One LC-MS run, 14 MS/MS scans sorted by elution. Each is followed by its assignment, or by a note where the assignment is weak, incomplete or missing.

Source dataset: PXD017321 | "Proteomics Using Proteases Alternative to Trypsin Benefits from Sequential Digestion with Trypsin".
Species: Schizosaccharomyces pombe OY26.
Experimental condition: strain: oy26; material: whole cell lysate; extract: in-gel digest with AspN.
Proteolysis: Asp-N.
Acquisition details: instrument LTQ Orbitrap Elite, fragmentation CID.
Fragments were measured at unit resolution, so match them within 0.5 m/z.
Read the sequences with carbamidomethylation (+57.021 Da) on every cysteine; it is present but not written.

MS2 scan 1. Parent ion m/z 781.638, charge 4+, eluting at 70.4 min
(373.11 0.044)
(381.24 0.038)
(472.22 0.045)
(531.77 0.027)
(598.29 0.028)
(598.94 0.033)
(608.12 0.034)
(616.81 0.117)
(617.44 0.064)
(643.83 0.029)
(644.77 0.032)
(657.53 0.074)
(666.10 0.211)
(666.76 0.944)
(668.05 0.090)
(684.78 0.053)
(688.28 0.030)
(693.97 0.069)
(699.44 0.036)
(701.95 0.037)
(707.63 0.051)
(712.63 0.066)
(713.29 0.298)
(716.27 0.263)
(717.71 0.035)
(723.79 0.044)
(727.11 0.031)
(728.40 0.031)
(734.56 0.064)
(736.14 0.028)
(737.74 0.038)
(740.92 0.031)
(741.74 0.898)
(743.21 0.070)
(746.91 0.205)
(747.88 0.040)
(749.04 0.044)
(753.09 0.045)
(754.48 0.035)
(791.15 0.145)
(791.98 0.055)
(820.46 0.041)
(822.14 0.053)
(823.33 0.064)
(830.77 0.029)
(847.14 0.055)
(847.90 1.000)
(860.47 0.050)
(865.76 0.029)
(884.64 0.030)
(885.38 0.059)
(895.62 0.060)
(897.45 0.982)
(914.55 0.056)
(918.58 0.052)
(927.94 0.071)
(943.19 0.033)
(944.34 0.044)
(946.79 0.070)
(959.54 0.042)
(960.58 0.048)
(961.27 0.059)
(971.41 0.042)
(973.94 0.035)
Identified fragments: {"y14++": 713.29, "y15++ +G": 741.74, "y16++ +V": 791.15, "y17++ +I": 847.90, "y18++ +V": 897.45, "b3 +(+26.02)-DAC": 373.11, "b4 +V": 472.22, "b11++": 616.81, "b12++ +V": 666.76, "b13++ +V": 716.27}
Top candidate: (+26.02)-DACVKTCEAGNVVIVGGGDTATVAKKYGKE
How sure: speculative
Close rivals: none

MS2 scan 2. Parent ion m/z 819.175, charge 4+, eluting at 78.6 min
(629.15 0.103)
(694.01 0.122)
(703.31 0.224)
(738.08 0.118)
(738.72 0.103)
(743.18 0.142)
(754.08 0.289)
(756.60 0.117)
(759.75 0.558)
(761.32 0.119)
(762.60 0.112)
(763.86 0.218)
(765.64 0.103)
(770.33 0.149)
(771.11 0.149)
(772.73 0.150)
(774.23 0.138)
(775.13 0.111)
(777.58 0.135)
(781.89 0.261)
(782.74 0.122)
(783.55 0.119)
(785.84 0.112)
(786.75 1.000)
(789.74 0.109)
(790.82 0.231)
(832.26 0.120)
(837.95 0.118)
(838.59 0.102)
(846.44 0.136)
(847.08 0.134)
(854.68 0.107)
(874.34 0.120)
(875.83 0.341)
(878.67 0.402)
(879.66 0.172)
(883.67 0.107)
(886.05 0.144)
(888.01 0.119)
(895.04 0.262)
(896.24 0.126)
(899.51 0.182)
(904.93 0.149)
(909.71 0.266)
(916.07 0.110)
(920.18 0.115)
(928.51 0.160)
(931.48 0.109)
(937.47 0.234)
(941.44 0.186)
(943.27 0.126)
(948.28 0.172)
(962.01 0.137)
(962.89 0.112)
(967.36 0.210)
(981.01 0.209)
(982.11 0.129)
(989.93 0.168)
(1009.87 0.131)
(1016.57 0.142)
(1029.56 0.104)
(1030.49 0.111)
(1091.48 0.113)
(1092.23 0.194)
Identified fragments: {"y6": 761.32, "y13++": 759.75, "y16++ +GVD": 895.04, "b17++": 878.67, "b25+++": 875.83}
Top candidate: DAFGTAHRAHSSM(+15.99)VGVDLPRVSGFLMKKEL with an M+1 precursor
How sure: fair
Close rivals: none

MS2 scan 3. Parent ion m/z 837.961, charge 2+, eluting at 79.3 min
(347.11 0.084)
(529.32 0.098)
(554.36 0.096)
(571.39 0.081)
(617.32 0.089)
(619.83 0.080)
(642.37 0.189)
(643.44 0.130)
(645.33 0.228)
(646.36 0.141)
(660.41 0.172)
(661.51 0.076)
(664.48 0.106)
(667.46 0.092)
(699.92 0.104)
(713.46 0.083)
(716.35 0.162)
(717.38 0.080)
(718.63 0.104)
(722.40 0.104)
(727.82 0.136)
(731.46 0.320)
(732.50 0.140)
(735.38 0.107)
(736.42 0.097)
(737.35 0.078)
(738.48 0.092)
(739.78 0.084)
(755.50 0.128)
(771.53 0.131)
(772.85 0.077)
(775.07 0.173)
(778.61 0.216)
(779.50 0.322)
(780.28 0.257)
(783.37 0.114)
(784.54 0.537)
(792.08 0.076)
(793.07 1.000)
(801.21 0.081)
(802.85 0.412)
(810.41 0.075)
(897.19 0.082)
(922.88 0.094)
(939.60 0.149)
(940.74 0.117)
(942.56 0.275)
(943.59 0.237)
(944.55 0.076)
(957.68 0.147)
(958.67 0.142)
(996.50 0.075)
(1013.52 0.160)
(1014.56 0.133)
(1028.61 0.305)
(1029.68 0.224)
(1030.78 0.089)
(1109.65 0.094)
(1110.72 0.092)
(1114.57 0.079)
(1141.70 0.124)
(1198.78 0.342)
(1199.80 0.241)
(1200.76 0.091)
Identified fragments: {"y7": 660.41, "y8 +A": 731.46, "y10 +LL": 957.68, "y11 +A": 1028.61, "y12 +I": 1141.70, "y12++": 571.39, "y13 +G": 1198.78, "y16++ +CAK": 779.50, "b3 +DCA": 347.11, "b6 +KGI": 645.33, "b7 +A": 716.35, "b9 +LL": 942.56, "b10 +A": 1013.52, "b11 +T": 1114.57, "y7-H2O": 642.37, "y8-H2O": 713.46, "y10-H2O": 939.60, "b10-NH3": 996.50, "a6": 617.32, "y7 isotope": 661.51, "b7 isotope": 717.38, "y8 isotope": 732.50, "y11 isotope": 1029.68, "y13 isotope": 1199.80}
Top candidate: DCAKGIALLATNGGKIA with an M+2 precursor
How sure: firm
Close rivals: none
Modified residues: only the fixed ones
Protein's organism: Schizosaccharomyces pombe
Stretches of unproven order: C2-A3, N12-A17

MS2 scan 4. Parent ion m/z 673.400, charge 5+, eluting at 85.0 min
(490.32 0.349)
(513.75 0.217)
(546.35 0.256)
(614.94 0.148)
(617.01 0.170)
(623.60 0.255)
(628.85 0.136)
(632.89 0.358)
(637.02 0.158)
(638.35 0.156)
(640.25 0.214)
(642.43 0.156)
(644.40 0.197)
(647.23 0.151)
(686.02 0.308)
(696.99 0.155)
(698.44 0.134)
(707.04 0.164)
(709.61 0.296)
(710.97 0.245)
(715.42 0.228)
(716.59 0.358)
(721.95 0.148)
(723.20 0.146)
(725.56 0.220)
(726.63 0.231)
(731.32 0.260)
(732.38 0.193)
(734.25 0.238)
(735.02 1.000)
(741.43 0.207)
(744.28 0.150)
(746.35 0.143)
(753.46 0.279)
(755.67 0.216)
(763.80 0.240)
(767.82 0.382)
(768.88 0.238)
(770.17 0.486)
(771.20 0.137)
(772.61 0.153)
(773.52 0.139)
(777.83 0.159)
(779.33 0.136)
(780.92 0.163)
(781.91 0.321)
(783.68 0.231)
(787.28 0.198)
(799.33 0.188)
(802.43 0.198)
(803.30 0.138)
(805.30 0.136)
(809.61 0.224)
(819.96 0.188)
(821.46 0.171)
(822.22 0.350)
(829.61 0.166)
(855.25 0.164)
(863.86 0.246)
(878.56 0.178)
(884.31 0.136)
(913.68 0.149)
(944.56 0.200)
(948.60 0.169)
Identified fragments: {"y7": 644.40, "y8 +A": 715.42, "y10 +TK": 944.56, "y17++": 770.17, "b6": 731.32, "b7 +A": 802.43, "b14++": 735.02}
Top candidate: DMRQTVAVGVIKAVEKVAPGAAKVTKAAVKAGAK
How sure: good
Close rivals: none
Modified residues: none
Stretches of unproven order: D1-V6, V8-V14, E15-V17, A18-V24, T25-K26, A28-K34

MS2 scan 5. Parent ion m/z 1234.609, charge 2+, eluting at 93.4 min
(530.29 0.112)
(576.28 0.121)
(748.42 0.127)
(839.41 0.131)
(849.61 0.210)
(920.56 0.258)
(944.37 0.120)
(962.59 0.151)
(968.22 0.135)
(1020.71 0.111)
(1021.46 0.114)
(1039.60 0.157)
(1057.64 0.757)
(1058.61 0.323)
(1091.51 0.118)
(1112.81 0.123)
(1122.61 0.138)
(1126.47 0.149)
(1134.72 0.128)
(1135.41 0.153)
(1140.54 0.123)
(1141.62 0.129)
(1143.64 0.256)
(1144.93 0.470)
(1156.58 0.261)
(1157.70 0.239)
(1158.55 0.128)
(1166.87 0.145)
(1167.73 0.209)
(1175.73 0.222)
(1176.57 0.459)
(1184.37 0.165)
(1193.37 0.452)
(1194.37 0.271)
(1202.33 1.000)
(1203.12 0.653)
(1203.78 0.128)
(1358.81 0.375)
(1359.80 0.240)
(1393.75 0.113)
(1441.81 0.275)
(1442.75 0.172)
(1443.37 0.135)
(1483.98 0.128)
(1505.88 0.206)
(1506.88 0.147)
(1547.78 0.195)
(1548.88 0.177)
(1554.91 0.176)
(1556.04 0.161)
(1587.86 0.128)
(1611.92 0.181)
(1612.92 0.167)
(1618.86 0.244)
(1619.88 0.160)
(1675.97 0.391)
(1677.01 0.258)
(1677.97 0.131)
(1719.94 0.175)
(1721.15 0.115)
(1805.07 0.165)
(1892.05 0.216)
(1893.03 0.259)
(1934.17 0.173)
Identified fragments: {"y5": 576.28, "y7 +TA": 748.42, "y8 +T": 849.61, "y9 +A": 920.56, "y10 +H": 1057.64, "y11 +V": 1156.58, "y13 +TT": 1358.81, "y14 +M(+15.99)": 1505.88, "y16 +GL": 1675.97, "y17 +E": 1805.07, "y18 +E": 1934.17, "y22++": 1176.57, "b9": 962.59, "b14": 1547.78, "b16 +AT": 1719.94, "b18 +TA": 1892.05, "b22++": 1175.73, "y10-H2O": 1039.60, "b10-H2O": 1091.51, "b15 or y15": 1618.86, "y10 isotope": 1058.61, "y11 isotope": 1157.70, "y13 isotope": 1359.80, "y14 isotope": 1506.88, "b14 isotope": 1548.88, "y16 isotope": 1677.01, "b18 isotope": 1893.03}
Top candidate: DTFGIEEGLM(+15.99)TTVHATTATQKTV with an M+1 precursor
How sure: firm
Close rivals: none
Modified residues: oxidation on M10
Stretches of unproven order: T2-I5, G8-L9, T17-A18, T19-T22

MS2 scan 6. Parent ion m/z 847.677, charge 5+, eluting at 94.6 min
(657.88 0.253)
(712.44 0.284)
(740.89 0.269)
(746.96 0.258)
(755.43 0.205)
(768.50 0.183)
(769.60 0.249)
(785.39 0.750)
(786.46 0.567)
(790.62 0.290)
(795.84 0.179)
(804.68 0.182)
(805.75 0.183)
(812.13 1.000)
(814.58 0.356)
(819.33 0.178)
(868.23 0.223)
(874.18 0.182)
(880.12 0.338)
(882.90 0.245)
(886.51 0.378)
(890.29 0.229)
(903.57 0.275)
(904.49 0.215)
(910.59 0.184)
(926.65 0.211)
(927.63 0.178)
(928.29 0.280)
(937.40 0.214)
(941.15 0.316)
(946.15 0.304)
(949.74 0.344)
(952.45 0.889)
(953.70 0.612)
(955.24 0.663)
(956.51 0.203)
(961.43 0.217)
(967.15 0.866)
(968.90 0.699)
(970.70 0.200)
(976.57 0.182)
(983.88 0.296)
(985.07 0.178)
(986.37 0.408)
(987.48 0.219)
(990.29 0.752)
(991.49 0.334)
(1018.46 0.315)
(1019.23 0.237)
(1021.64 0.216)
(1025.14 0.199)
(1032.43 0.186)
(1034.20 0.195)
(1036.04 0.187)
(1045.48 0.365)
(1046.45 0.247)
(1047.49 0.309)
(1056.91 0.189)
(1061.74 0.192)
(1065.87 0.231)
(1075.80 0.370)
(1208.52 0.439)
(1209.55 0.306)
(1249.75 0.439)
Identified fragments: {"y9": 990.29, "y17++": 926.65, "y20++ +LKG": 1075.80, "b7": 785.39, "b9 +PY": 1045.48, "b10 +Y": 1208.52, "b12++ +KS": 712.44, "y7 or b14++": 819.33, "y9 isotope": 991.49, "b9 isotope": 1046.45, "b10 isotope": 1209.55}
Top candidate: DTAERVLPYYKSTIVPHILKGEKVLIAAHGNSLRALIM(+15.99) with an M+1 precursor
How sure: good
Close rivals: none
Modified residues: oxidation on M38
Protein's organism: Schizosaccharomyces pombe
Stretches of unproven order: D1-L7, P8-Y9, K11-S12, T13-I18, L19-G21, E22-H29, G30-M38

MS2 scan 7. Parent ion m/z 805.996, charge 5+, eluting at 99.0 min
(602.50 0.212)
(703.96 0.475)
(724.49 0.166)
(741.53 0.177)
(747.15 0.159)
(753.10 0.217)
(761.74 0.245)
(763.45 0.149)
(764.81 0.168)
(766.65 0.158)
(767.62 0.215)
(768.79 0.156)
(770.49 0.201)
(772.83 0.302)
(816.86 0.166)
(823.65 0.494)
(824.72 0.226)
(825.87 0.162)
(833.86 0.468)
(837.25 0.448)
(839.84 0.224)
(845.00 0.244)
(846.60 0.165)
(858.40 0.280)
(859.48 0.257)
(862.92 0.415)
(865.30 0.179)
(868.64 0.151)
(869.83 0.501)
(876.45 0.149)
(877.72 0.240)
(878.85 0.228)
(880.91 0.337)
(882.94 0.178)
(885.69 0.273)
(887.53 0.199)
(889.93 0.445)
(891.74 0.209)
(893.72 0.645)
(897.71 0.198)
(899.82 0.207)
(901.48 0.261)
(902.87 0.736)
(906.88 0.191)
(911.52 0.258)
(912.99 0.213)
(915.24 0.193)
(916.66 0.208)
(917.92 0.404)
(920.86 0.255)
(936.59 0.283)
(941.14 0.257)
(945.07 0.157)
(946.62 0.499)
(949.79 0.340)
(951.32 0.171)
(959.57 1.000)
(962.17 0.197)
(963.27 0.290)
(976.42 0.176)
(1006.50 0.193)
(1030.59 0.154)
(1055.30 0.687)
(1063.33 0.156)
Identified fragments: {"y6": 766.65, "y7 +G": 823.65, "y8 +I": 936.59, "b15++": 833.86, "y24+++ or b16++": 902.87, "y7 isotope": 824.72}
Top candidate: DEIEDDGSKSSRTFVHLPSSIEAEEAEEIGVEHLLR with an M+2 precursor
How sure: good
Close rivals: none
Modified residues: none
Protein's organism: Schizosaccharomyces pombe
Stretches of unproven order: D1-V15, H16-E28, V31-R36

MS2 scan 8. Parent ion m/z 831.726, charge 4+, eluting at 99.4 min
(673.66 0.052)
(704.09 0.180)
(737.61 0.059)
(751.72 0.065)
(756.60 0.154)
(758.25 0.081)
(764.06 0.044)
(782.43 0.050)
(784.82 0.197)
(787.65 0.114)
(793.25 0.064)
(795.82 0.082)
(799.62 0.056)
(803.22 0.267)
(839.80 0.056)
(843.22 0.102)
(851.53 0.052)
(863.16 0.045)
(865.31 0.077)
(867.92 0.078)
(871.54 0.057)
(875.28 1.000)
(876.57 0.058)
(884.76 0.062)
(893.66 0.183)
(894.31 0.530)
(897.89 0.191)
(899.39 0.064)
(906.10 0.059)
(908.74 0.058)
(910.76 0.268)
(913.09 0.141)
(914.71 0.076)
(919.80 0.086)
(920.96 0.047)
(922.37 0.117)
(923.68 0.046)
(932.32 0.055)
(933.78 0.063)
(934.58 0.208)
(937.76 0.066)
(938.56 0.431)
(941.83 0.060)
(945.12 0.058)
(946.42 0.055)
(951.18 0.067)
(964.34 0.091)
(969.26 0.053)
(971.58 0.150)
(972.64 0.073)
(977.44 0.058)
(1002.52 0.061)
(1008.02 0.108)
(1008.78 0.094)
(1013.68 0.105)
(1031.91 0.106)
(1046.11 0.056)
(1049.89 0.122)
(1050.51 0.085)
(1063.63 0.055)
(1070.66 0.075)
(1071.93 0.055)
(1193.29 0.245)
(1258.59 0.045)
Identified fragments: {"y10": 971.58, "y11 +V": 1070.66, "y25+++": 795.82, "b19++": 964.34, "b20++ +V": 1013.68, "b8-NH3": 922.37, "y10 isotope": 972.64}
Top candidate: DWPLPAKMPLIGGHEGAGVVVKVGAGVTRLKIG with an M+1 precursor
How sure: good
Close rivals: none
Modified residues: none
Protein's organism: Schizosaccharomyces pombe
Stretches of unproven order: D1-M8, P9-V19, V21-K22, G24-G33

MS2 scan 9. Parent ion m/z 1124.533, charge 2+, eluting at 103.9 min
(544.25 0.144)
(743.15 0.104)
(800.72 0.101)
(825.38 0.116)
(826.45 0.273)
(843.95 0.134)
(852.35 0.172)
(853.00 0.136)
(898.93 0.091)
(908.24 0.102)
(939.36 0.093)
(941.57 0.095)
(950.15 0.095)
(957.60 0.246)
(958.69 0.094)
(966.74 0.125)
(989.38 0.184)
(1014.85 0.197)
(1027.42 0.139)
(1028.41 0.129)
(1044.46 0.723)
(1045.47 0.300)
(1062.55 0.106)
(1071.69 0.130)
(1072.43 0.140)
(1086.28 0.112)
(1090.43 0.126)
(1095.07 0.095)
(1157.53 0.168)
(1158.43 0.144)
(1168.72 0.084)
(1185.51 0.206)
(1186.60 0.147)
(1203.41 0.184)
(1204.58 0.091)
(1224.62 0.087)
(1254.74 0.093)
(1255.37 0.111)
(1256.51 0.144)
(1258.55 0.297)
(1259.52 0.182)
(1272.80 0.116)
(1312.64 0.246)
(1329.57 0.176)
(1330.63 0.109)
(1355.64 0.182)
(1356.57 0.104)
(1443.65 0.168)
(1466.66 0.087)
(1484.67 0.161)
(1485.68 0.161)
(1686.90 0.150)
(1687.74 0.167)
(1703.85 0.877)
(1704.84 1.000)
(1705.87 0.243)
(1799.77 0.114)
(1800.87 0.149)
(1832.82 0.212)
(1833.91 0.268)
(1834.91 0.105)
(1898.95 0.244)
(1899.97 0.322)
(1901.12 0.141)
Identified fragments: {"y7": 826.45, "y9 +SM": 1044.46, "y10 +L": 1157.53, "y11 +T": 1258.55, "y12 +A": 1329.57, "y13 +N": 1443.65, "y15 +PY": 1703.85, "y15++": 852.35, "y16 +E": 1832.82, "b5": 544.25, "b9": 989.38, "b10 +T": 1090.43, "b16": 1799.77, "b17 +V": 1898.95, "y9-NH3": 1027.42, "y12-NH3": 1312.64, "b10-H2O": 1072.43, "b11-H2O": 1185.51, "y17-H2O++ or y8": 957.60, "y9 isotope": 1045.47, "y10 isotope": 1158.43, "b11-H2O isotope": 1186.60, "y11 isotope": 1259.52, "y12 isotope": 1330.63, "y15 isotope": 1704.84, "b16 isotope": 1800.87, "y16 isotope": 1833.91, "b17 isotope": 1899.97}
Top candidate: DTVVEPYNATLSMHQLVENS with an M+1 precursor
How sure: firm
Close rivals: none
Modified residues: none
Protein's organism: Schizosaccharomyces pombe
Stretches of unproven order: D1-V4, P6-Y7, S12-M13, H14-L16, E18-S20

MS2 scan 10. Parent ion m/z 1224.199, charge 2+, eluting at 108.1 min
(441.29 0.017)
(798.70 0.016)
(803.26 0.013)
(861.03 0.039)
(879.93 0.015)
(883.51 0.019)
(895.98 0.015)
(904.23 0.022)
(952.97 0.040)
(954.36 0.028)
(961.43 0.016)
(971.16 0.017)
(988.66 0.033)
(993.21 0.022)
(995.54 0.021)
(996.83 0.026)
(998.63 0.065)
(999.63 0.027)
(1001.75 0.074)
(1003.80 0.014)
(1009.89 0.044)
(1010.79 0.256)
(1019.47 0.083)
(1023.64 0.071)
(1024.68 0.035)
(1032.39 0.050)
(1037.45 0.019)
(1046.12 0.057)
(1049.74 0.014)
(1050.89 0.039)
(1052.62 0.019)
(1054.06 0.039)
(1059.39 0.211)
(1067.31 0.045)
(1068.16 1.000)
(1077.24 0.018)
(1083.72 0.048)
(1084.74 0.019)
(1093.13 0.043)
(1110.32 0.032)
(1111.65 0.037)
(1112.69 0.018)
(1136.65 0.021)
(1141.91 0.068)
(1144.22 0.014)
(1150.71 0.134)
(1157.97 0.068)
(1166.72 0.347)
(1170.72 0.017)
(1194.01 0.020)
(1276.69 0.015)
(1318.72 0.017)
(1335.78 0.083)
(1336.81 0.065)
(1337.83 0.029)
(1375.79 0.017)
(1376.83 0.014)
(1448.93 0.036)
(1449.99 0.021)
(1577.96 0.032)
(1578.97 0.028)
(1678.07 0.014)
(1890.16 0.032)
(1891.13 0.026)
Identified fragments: {"y7": 883.51, "y11": 1335.78, "y12 +I": 1448.93, "b4": 441.29, "b10": 998.63, "b11 +I": 1111.65, "b13 +PK": 1336.81, "y17-NH3": 1890.16, "a11": 1083.72, "b10 isotope": 999.63, "b11 isotope": 1112.69, "b13 isotope": 1337.83, "y12 isotope": 1449.99, "y17-NH3 isotope": 1891.13}
Top candidate: DIVLVGGSTRIPKVQRLVSDFF with an M+1 precursor
How sure: tentative
Close rivals: DIVLVGGSTRIPKVQ(+0.98)RLVSDFF [speculative]
Protein's organism: Schizosaccharomyces pombe

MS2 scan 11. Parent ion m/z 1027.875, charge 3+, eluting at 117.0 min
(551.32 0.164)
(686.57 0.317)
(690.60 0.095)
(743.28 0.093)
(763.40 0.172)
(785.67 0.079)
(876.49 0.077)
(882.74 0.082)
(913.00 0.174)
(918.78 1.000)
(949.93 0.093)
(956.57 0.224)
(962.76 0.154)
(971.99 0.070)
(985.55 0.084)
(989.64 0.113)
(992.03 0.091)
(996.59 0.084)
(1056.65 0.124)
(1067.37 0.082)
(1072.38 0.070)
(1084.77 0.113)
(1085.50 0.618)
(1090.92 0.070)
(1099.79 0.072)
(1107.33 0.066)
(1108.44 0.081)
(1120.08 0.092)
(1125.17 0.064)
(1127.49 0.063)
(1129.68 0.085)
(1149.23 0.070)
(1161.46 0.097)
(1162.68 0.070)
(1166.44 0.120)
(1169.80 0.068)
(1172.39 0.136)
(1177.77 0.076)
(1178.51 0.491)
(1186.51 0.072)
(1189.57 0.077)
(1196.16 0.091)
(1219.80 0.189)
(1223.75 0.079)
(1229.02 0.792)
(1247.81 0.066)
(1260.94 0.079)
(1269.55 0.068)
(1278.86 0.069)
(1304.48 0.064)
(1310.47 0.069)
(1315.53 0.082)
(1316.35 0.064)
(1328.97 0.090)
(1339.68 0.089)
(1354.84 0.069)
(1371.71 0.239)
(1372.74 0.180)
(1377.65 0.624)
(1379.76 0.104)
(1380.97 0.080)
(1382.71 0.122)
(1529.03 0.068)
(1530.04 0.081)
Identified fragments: {"y5": 551.32, "y7 +PD": 763.40, "y8 +I": 876.49, "y14++": 743.28, "y21++": 1085.50, "y22++ +W": 1178.51, "y23++ +T": 1229.02, "y24++ +V": 1278.86, "y26++ +PT": 1377.65, "y26+++": 918.78, "y27+++ +L": 956.57, "y28+++ +V": 989.64, "b13": 1382.71, "a11": 1129.68}
Top candidate: DVLPTVTWGTSPQDVIPIN(+0.98)GNIPDPAHVK
How sure: fair
Close rivals: DVLPTVTWGTSPQDVIPINGN(+0.98)IPDPAHVK [speculative]; DVLPTVTWGTSPQDVIPINGNIPDPAHVK with an M+1 precursor [speculative]
Protein's organism: Schizosaccharomyces pombe

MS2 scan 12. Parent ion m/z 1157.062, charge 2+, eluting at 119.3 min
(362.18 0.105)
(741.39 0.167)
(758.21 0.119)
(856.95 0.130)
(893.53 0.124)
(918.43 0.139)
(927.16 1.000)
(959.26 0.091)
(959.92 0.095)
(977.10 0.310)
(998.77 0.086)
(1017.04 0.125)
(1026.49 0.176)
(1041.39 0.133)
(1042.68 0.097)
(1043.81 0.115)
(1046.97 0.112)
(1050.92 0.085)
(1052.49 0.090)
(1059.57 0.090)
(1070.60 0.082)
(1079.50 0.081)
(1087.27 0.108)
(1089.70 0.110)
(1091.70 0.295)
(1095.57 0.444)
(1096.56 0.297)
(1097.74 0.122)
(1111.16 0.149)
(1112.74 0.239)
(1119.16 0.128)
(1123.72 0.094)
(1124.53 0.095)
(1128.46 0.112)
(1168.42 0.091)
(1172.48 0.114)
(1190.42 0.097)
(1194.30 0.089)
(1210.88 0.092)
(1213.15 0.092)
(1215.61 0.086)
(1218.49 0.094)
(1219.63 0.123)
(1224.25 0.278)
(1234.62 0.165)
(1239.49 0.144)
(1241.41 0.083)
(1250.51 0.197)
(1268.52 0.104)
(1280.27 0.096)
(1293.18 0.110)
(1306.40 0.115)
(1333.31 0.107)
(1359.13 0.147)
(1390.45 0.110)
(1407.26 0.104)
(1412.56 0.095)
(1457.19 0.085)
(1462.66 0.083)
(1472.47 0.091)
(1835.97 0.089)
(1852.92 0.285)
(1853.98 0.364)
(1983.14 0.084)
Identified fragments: {"y9": 998.77, "y10 +P": 1095.57, "y13 +GME": 1412.56, "y18": 1852.92, "y18++": 927.16, "b3 +DVF": 362.18, "b12": 1218.49, "b18": 1835.97, "b21++ +FQA": 1091.70, "y10 isotope": 1096.56, "y18 isotope": 1853.98}
Top candidate: DVFVPAGNTGMEPGKTSFFQAL
How sure: good
Close rivals: none
Modified residues: none
Protein's organism: Schizosaccharomyces pombe
Stretches of unproven order: D1-F3, P5-T9, G10-E12, G14-F18, F19-A21

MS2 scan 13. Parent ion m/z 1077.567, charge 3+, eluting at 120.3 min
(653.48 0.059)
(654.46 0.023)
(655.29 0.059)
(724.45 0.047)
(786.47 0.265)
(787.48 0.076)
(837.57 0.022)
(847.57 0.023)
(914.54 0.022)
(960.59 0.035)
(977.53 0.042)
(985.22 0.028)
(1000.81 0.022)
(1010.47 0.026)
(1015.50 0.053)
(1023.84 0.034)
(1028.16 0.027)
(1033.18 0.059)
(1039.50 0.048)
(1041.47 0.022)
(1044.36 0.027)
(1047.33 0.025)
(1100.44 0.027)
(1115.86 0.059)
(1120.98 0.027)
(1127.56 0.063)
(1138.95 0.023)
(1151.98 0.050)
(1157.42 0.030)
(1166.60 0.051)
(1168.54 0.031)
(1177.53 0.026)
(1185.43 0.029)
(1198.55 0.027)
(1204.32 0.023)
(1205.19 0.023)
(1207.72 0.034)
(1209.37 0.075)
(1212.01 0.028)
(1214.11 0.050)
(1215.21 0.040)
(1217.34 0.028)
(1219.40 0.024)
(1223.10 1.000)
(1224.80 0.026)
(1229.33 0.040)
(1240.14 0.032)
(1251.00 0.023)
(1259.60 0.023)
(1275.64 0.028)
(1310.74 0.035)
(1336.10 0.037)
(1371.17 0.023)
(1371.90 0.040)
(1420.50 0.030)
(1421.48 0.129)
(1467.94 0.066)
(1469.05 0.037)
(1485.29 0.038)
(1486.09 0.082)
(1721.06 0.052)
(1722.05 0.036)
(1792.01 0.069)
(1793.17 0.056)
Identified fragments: {"y7": 786.47, "y12": 1310.74, "b8": 977.53, "b14": 1721.06, "b15 +A": 1792.01, "b19++": 1115.86, "b21++ +TI": 1223.10, "y7 isotope": 787.48, "b14 isotope": 1722.05, "b15 isotope": 1793.17}
Top candidate: DIVVCNLYPFRETIAKPNVTIPEAVEEI with an M+1 precursor
How sure: tentative
Close rivals: DIVVCNLYPFRETIAKPN(+0.98)VTIPEAVEEI [speculative]
Protein's organism: Schizosaccharomyces pombe

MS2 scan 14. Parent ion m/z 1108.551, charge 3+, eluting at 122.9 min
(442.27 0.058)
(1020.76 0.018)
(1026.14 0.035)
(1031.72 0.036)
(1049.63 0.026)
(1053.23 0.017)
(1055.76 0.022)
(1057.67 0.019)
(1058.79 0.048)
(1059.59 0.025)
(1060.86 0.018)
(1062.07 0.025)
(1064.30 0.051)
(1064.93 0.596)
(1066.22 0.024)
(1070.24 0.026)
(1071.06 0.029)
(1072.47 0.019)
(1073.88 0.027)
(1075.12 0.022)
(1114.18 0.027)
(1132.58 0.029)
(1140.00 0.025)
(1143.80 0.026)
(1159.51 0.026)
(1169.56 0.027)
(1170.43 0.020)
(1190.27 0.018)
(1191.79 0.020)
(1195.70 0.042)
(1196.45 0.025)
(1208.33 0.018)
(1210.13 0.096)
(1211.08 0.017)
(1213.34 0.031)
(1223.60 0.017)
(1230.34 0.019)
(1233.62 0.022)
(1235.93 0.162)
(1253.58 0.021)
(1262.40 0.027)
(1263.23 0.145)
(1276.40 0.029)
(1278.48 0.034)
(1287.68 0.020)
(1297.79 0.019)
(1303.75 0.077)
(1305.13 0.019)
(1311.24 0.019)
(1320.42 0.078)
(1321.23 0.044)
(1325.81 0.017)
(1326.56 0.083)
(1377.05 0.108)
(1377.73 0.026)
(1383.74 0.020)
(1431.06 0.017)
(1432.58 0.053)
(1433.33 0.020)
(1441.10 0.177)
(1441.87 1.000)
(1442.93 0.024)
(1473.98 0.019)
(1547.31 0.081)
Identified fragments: {"y4": 442.27, "b12": 1233.62, "b22++": 1213.34, "b24++ +VD": 1320.42, "b25++ +L": 1377.05, "b26++ +E": 1441.10, "b29+++ or y19-H2O++": 1064.93}
Top candidate: DGGFSTFFSETGQGKYVPRSIYVDLEPNVI with an M+1 precursor
How sure: good
Close rivals: none
Modified residues: none
Protein's organism: Schizosaccharomyces pombe
Stretches of unproven order: D1-G12, Q13-Y22, V23-D24, P27-I30